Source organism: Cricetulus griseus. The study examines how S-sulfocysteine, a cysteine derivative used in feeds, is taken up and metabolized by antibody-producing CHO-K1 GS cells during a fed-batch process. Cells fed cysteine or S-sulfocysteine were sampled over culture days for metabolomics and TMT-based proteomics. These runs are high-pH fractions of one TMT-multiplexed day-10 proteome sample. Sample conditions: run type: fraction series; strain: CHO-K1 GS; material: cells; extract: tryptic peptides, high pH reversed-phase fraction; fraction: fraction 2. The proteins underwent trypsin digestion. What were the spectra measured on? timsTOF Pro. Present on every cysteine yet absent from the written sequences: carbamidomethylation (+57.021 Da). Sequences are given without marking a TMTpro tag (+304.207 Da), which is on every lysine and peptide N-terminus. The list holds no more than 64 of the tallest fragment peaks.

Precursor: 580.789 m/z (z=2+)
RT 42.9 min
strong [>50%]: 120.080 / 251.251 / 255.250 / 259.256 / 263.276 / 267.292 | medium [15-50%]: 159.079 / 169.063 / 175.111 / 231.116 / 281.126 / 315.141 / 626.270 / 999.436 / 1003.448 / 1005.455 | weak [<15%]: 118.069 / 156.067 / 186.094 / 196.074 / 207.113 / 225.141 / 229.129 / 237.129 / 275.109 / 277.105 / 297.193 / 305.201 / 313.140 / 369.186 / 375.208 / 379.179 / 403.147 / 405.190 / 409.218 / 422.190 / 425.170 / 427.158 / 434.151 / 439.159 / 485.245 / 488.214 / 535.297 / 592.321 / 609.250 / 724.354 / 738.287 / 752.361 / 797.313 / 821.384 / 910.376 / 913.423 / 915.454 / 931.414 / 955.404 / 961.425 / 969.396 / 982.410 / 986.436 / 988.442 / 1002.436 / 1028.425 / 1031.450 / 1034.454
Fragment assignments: none
Best candidate: not identified